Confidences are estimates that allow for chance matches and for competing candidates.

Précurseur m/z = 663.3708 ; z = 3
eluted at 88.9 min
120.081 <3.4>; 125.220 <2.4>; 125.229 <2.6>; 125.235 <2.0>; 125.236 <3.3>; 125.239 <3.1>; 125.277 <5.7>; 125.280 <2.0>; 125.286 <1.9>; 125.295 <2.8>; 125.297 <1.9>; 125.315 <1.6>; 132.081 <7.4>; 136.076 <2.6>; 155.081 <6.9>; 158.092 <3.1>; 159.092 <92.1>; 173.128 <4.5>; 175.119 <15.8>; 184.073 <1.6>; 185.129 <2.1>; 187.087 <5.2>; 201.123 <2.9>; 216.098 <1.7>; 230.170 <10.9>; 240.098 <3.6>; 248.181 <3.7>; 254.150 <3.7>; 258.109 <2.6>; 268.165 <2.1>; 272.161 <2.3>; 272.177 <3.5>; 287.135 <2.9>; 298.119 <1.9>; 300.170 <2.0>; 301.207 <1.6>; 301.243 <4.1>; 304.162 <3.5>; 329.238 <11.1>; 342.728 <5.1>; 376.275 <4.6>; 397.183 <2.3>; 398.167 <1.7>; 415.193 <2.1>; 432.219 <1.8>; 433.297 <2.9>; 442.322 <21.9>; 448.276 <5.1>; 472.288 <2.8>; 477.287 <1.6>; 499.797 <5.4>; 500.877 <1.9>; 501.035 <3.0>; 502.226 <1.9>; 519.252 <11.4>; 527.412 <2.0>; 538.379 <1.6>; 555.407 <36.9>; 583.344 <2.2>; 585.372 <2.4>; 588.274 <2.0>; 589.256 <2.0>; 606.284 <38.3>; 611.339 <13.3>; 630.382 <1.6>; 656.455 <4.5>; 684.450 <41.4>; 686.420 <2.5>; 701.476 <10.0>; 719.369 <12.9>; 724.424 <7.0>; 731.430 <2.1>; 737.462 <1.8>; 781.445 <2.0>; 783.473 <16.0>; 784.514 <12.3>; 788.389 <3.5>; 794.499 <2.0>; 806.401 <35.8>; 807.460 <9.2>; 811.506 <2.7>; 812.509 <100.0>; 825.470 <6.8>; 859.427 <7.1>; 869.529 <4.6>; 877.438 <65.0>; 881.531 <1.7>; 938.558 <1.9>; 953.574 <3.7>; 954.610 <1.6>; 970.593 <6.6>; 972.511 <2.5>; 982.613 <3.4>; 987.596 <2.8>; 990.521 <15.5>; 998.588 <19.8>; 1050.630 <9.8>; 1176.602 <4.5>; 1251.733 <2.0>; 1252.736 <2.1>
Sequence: (+229.16)-VLLEQWLASISSQER
ID confidence: high, 99%
Competing matches: none
PTMs: a TMT 6/10/11-plex tag on the N-terminus
Theoretical neutral mass: 1987.0941 Da
Mass error: -1.8 ppm
Matched intensity: 75%
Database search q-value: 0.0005
Protein: Upstream binding transcription factor (ubtf, A0A8C5FSD8)
Location: 621-635
Order not shown by the fragments: none
Explained peaks: b5 at 812.509, immonium W at 159.092, y8 at 877.438, b4 at 684.450, y5 at 606.284, b3 at 555.407, y7 at 806.401, b2 at 442.322, b6 at 998.588, y1 at 175.119, y9 at 990.521, y6 at 719.369, a5 at 784.514, y4 at 519.252, b1 at 329.238, intact tag at 230.170, y8-H2O at 859.427, a6 at 970.593, a4 at 656.455, internal SI-CO at 173.128, y10 at 1176.602, a1 at 301.243, internal LAS-H2O at 254.150, internal EQ-H2O at 240.098, internal WL-CO at 272.177, y2 at 304.162, y7-H2O at 788.389, y1-NH3 at 158.092, internal SI at 201.123, y2-NH3 at 287.135, internal EQ at 258.109, y9-H2O at 972.511, internal LAS at 272.161, internal LA at 185.129, y3-NH3 at 415.193, b9-H2O iso1 at 1252.736, a3 at 527.412, b9-H2O at 1251.733, y5-NH3 at 589.256, internal WL at 300.170, y5-H2O at 588.274, b5-H2O at 794.499, y4-NH3 at 502.226, y3 at 432.219, internal SQ at 216.098

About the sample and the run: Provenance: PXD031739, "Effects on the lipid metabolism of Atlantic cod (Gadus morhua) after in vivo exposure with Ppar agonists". Source organism: Gadus morhua. Sample conditions: material: liver. Peptides were produced with trypsin as the protease. Acquired on Q Exactive with HCD.